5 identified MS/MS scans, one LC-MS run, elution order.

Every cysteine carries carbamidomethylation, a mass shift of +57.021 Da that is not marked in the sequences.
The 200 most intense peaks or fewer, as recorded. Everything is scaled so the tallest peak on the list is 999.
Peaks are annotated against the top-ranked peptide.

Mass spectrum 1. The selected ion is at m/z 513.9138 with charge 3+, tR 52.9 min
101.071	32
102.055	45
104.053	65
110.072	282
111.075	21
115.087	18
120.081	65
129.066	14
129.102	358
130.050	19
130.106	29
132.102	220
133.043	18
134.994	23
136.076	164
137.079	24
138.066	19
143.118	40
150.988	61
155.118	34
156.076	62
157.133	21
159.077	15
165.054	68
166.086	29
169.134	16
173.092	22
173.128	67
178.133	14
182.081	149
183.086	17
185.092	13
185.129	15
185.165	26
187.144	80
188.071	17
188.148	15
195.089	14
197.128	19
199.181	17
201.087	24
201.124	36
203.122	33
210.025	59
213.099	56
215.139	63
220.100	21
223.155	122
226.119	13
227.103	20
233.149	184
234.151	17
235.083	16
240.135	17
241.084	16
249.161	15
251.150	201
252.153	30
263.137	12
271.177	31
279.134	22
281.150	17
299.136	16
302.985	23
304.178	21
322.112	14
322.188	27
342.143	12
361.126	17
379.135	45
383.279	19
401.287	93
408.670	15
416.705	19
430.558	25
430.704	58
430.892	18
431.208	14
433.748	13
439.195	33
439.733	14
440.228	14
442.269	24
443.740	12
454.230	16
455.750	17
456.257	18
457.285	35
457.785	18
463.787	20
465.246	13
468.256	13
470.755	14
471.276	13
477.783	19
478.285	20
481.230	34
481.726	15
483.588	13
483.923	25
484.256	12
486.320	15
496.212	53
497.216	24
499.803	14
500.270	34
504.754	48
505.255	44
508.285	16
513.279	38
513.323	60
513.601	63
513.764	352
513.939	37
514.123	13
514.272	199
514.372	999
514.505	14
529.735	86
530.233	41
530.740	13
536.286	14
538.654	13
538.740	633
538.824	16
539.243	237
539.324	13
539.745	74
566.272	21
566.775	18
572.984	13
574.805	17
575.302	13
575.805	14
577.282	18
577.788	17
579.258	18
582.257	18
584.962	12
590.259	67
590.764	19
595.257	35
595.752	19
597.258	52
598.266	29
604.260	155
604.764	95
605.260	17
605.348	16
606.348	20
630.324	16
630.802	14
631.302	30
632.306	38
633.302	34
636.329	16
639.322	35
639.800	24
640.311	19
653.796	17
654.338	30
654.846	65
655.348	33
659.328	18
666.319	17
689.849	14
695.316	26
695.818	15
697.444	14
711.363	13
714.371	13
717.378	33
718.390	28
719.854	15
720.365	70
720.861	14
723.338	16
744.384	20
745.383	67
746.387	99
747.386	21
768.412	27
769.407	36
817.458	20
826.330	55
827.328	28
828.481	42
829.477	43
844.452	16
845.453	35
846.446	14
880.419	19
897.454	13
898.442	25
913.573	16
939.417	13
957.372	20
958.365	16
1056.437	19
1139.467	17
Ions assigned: [(132.10, "y1"), (233.15, "y2"), (251.15, "b2"), (322.19, "b3"), (666.32, "b6"), (723.34, "b7"), (430.70, "b8(2+)"), (481.23, "b9(2+)"), (538.74, "b10(2+)"), (604.26, "b11(2+)"), (653.80, "b12(2+)"), (215.14, "y2-H2O"), (304.18, "b3-H2O"), (529.74, "b10-H2O(2+)"), (595.26, "b11-H2O(2+)"), (595.75, "b11-NH3(2+)"), (695.32, "b13-H2O(2+)"), (223.16, "a2"), (101.07, "Imm-Q"), (102.06, "Imm-E"), (104.05, "Imm-M"), (110.07, "Imm-H"), (111.08, "Imm-H isotope"), (234.15, "y2 isotope"), (252.15, "b2 isotope"), (431.21, "b8(2+) isotope"), (530.23, "b10-H2O(2+) isotope"), (539.24, "b10(2+) isotope"), (539.75, "b10(2+) 2nd isotope"), (604.76, "b11(2+) isotope"), (605.26, "b11(2+) 2nd isotope"), (695.82, "b13-H2O(2+) isotope")]
Match: HLASQEGHTDMVTL at M+1 (99%)

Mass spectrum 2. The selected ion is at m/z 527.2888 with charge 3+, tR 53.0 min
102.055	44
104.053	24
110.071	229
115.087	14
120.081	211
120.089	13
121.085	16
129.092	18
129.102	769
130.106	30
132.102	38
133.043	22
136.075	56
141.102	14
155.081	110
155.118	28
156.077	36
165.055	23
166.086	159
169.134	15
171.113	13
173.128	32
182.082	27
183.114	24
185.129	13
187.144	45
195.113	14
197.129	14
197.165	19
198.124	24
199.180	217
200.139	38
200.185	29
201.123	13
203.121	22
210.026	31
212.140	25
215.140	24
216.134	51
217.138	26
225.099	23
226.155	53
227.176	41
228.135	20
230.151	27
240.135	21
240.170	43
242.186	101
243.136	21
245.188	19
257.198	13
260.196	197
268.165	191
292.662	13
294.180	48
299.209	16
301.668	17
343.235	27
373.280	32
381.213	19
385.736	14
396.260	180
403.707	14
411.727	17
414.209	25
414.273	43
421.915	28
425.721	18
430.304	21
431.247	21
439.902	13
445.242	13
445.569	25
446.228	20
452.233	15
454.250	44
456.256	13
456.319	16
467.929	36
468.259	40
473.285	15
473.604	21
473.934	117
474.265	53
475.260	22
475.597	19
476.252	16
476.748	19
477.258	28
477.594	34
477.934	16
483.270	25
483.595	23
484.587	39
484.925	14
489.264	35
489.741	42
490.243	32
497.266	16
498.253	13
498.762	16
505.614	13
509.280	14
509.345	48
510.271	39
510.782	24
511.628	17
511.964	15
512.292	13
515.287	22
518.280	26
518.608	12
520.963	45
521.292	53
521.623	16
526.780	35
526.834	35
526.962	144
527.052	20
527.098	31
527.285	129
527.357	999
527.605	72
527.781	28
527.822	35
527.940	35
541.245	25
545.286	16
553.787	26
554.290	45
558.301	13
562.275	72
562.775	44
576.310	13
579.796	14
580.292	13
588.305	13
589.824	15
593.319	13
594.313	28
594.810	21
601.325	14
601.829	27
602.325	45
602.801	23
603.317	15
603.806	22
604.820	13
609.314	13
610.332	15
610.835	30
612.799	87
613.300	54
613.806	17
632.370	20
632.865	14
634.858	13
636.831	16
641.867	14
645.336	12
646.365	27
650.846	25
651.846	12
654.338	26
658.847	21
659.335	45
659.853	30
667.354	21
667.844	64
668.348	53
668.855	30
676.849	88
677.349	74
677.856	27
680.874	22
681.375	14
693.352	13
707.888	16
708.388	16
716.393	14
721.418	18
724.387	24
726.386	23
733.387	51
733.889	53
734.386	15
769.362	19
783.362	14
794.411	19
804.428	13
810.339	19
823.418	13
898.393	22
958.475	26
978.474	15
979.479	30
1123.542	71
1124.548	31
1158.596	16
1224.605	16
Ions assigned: [(166.09, "y1"), (294.18, "y2"), (381.21, "y3"), (541.25, "y4"), (654.34, "y5"), (769.36, "y6"), (898.39, "y7"), (1123.54, "y9"), (562.28, "y9(2+)"), (1224.61, "y10"), (612.80, "y10(2+)"), (676.85, "y11(2+)"), (733.39, "y12(2+)"), (489.26, "y12(3+)"), (227.18, "b2"), (456.32, "b4"), (667.84, "y11-H2O(2+)"), (724.39, "y12-H2O(2+)"), (169.13, "b3-H2O(2+)"), (199.18, "a2"), (343.24, "internal LKT"), (102.06, "Imm-E"), (120.08, "Imm-F"), (133.04, "Imm-C(cam)"), (121.09, "Imm-F isotope"), (200.19, "a2 isotope"), (562.78, "y9(2+) isotope"), (613.30, "y10(2+) isotope"), (613.81, "y10(2+) 2nd isotope"), (668.35, "y11-H2O(2+) isotope"), (668.86, "y11-H2O(2+) 2nd isotope"), (677.35, "y11(2+) isotope"), (677.86, "y11(2+) 2nd isotope"), (733.89, "y12(2+) isotope"), (734.39, "y12(2+) 2nd isotope"), (1124.55, "y9 isotope")]
Match: ILKTPKEDLCSKF at M+1 (99%)

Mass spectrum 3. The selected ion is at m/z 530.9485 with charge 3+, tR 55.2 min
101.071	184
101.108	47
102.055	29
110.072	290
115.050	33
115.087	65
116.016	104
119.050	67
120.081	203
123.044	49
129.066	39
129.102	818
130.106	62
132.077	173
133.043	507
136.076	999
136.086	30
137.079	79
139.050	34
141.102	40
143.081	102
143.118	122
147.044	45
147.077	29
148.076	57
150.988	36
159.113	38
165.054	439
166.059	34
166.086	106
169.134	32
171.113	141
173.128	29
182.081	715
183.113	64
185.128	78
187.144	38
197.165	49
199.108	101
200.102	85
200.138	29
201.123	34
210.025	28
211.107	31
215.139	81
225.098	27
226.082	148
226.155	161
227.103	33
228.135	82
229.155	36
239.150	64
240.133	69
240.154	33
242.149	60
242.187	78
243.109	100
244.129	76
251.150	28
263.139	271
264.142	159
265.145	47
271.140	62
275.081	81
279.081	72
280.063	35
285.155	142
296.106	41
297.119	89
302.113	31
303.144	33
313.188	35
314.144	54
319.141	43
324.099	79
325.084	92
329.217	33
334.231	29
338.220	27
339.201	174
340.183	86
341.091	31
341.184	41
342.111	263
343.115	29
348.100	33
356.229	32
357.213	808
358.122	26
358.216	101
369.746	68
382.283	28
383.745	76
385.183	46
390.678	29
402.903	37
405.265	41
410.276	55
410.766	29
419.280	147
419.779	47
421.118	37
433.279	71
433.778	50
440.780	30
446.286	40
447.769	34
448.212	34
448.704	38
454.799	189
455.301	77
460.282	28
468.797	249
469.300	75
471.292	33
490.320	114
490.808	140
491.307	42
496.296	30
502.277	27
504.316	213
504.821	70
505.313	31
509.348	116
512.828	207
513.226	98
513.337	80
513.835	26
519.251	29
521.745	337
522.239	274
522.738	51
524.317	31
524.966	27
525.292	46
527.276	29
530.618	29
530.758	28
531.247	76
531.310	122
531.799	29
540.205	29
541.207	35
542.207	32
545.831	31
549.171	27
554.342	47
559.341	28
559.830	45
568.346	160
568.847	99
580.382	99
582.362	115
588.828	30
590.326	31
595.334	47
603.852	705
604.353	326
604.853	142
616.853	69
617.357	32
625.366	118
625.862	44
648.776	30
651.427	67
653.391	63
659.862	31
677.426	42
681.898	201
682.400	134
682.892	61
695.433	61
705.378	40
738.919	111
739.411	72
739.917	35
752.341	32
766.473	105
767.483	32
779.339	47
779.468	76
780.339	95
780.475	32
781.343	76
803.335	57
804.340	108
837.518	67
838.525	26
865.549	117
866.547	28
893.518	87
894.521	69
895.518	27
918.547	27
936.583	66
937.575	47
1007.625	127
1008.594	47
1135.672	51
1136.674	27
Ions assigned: [(182.08, "y1"), (342.11, "y2"), (242.19, "b2"), (357.21, "b3"), (582.36, "b5"), (383.75, "b7(2+)"), (865.55, "b8"), (433.28, "b8(2+)"), (936.58, "b9"), (468.80, "b9(2+)"), (1007.63, "b10"), (504.32, "b10(2+)"), (568.35, "b11(2+)"), (625.37, "b12(2+)"), (705.38, "b13(2+)"), (324.10, "y2-H2O"), (339.20, "b3-H2O"), (340.18, "b3-NH3"), (460.28, "b9-NH3(2+)"), (559.34, "b11-H2O(2+)"), (559.83, "b11-NH3(2+)"), (616.85, "b12-NH3(2+)"), (101.11, "a1"), (329.22, "a3"), (242.15, "internal AVA"), (271.14, "internal AAQ"), (313.19, "internal AVAA"), (314.14, "internal AQN"), (341.18, "internal DPK"), (385.18, "internal AAQN"), (410.28, "internal PKIA"), (509.35, "internal PKIAV"), (580.38, "internal PKIAVA"), (101.07, "Imm-Q"), (133.04, "Imm-C(cam)"), (136.08, "Imm-Y"), (137.08, "Imm-Y isotope"), (343.12, "y2 isotope"), (358.22, "b3 isotope"), (433.78, "b8(2+) isotope"), (469.30, "b9(2+) isotope"), (504.82, "b10(2+) isotope"), (568.85, "b11(2+) isotope"), (617.36, "b12-NH3(2+) isotope"), (625.86, "b12(2+) isotope"), (866.55, "b8 isotope")]
Match: KLDPKIAVAAQNCY (99%)

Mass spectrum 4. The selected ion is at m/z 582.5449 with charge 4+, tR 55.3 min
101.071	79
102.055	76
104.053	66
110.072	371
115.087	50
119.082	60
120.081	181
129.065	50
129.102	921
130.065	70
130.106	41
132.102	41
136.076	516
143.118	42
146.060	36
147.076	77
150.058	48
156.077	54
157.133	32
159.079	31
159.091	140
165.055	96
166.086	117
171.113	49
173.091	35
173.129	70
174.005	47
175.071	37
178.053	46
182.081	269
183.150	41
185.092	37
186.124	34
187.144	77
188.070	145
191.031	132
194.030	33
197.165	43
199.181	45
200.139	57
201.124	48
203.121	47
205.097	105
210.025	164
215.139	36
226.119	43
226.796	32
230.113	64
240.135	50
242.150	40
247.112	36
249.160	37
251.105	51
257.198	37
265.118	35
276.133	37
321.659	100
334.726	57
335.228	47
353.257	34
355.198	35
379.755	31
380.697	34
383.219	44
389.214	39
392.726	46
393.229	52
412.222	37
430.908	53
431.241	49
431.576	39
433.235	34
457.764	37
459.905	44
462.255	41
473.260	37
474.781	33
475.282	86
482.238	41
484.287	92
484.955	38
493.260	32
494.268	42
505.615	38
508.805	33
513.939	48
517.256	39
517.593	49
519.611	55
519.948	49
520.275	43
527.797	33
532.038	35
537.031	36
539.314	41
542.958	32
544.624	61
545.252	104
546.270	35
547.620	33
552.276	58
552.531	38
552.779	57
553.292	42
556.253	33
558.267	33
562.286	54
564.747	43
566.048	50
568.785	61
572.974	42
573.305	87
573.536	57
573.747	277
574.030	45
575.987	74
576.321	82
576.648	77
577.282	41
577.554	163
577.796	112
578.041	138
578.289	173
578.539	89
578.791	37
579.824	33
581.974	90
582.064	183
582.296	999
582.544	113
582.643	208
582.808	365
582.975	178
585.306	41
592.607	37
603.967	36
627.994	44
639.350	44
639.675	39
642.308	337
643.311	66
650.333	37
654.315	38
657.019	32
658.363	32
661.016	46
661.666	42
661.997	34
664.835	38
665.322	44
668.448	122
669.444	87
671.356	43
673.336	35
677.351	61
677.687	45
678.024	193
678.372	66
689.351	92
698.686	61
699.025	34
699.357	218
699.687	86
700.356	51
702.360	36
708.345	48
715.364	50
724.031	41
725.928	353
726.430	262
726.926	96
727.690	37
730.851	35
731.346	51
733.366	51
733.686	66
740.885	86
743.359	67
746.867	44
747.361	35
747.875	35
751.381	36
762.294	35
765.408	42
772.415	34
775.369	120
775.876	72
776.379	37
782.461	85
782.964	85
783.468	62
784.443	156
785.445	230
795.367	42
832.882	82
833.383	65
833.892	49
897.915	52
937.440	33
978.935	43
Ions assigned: [(205.10, "y1"), (276.13, "y2"), (508.81, "y8(2+)"), (383.22, "y9(3+)"), (689.35, "y11(2+)"), (459.91, "y11(3+)"), (746.87, "y12(2+)"), (775.37, "y13(2+)"), (517.26, "y13(3+)"), (832.88, "y14(2+)"), (978.94, "y16(2+)"), (733.37, "y18(3+)"), (257.20, "b2"), (129.10, "b2(2+)"), (389.21, "b6(2+)"), (715.36, "y6-NH3"), (353.26, "b3-NH3"), (380.70, "b6-NH3(2+)"), (577.80, "prec-H2O(4+)"), (578.04, "prec-NH3(4+)"), (582.30, "prec(4+)"), (102.06, "Imm-E"), (104.05, "Imm-M"), (136.08, "Imm-Y"), (159.09, "Imm-W"), (517.59, "y13(3+) isotope"), (578.29, "prec-NH3(4+) isotope"), (578.54, "prec-NH3(4+) 2nd isotope"), (578.79, "prec-NH3(4+) 3rd isotope"), (582.54, "prec(4+) isotope"), (775.88, "y13(2+) isotope"), (776.38, "y13(2+) 2nd isotope"), (833.38, "y14(2+) isotope"), (833.89, "y14(2+) 2nd isotope")]
Match: KKIYEDGDDDMKRTINKAW at M+1 (99%)

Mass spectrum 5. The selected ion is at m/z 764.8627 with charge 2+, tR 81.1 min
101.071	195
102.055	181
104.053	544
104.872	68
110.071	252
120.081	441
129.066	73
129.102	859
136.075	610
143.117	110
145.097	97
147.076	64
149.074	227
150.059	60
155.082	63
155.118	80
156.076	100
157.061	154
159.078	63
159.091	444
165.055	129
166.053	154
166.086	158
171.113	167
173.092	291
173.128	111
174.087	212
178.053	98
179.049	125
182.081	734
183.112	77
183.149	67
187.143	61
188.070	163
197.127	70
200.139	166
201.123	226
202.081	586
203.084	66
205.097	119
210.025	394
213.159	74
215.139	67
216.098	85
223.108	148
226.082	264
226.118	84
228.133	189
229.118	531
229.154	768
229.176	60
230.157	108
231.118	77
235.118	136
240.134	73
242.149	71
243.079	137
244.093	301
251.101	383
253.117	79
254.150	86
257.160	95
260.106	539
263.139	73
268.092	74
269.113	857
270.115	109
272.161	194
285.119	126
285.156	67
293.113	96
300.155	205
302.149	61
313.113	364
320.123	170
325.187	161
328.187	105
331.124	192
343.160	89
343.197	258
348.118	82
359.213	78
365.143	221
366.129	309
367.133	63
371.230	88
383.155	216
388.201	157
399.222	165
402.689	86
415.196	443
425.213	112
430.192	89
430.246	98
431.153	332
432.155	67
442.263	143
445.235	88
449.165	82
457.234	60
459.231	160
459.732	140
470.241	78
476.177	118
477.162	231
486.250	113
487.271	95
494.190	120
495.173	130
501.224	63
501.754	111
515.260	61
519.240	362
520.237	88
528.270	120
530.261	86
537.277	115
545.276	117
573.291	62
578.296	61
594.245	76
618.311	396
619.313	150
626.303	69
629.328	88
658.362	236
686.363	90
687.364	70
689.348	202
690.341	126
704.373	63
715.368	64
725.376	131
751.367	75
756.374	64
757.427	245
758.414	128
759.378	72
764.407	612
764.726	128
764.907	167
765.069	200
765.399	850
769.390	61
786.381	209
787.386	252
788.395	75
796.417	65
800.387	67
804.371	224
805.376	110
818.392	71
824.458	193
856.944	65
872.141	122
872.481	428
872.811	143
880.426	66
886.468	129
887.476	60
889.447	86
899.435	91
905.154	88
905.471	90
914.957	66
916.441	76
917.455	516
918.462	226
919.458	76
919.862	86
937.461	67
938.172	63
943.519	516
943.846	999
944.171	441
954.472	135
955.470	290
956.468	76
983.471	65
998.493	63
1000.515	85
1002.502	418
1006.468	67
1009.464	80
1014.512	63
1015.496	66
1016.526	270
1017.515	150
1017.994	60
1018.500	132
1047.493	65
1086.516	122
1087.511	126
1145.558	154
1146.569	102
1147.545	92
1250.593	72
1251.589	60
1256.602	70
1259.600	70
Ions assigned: [(182.08, "y1"), (269.11, "y2"), (383.16, "y3"), (260.11, "b2"), (388.20, "b3"), (519.24, "b4"), (618.31, "b5"), (689.35, "b6"), (804.37, "b7"), (402.69, "b7(2+)"), (917.46, "b8"), (459.23, "b8(2+)"), (1016.53, "b9"), (1145.56, "b10"), (573.29, "b10(2+)"), (1259.60, "b11"), (251.10, "y2-H2O"), (365.14, "y3-H2O"), (366.13, "y3-NH3"), (494.19, "y4-H2O"), (495.17, "y4-NH3"), (594.25, "y5-NH3"), (1250.59, "y11-H2O"), (626.30, "y11-NH3(2+)"), (243.08, "b2-NH3"), (501.22, "b4-H2O"), (300.16, "internal ADL"), (313.11, "internal ENS-H2O"), (328.19, "internal DLV"), (331.12, "internal ENS"), (343.16, "internal VEN"), (359.21, "internal KMV"), (399.22, "internal VADL"), (430.19, "internal VENS"), (430.25, "internal KMVA"), (487.27, "internal QKMV"), (101.07, "Imm-Q"), (102.06, "Imm-E"), (104.05, "Imm-M"), (136.08, "Imm-Y"), (270.12, "y2 isotope"), (367.13, "y3-NH3 isotope"), (459.73, "b8(2+) isotope"), (619.31, "b5 isotope"), (805.38, "b7 isotope"), (918.46, "b8 isotope"), (919.46, "b8 2nd isotope"), (1146.57, "b10 isotope"), (1251.59, "y11-H2O isotope")]
Match: MQKMVADLVENSY at M+1 (99%)

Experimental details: Taxon: Homo sapiens. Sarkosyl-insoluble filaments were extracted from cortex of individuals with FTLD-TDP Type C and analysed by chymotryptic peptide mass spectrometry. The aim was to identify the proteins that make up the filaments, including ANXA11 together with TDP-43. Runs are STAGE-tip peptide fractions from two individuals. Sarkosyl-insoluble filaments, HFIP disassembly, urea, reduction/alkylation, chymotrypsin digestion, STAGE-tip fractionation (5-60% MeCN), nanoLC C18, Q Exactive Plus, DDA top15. Conditions of this sample: material: prefrontal cortex, sarkosyl-insoluble filament extract; clinical group: FTLD-TDP type C; extract: sarkosyl-insoluble, chymotrypsin digest; fraction: 4. Protease for the digest: chymotrypsin. Which instrument and fragmentation? Q Exactive Plus and HCD.